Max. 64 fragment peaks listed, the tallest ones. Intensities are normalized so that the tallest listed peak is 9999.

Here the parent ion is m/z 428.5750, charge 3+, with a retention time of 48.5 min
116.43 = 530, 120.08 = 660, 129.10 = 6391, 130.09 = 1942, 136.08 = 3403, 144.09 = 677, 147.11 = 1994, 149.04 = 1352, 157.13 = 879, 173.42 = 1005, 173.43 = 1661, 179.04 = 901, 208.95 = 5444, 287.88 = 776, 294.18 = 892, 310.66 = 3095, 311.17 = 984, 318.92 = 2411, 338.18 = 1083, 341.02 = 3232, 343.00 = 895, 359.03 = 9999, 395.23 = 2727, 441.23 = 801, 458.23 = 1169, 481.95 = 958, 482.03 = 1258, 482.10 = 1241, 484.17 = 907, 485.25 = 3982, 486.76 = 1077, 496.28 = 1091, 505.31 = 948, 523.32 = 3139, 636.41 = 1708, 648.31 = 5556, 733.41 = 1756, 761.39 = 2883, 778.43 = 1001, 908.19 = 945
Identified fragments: F immonium (120.08), y1-H2O (129.10), y1-NH3 (130.09), Y immonium (136.08), y1 (147.11), y2 (294.18), y3 (395.23), b5 (485.25), b9-H2O++ (486.76), y4-H2O (505.31), y4 (523.32), y5 (636.41), b6 (648.31), b7 (761.39)
Best candidate: AGRAEYLKTFK
Certainty: 0.99
PTMs: none; Molecular formula: C59H94N16O16; Precursor mass error: -0.2 ppm; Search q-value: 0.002

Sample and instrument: Source species: Mus musculus. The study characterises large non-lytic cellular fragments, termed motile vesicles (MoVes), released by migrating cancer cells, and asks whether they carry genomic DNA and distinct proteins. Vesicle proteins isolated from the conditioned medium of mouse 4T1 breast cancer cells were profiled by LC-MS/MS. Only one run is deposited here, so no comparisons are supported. Proteins were cut into peptides with trypsin. The mass spectrometer was Orbitrap Fusion.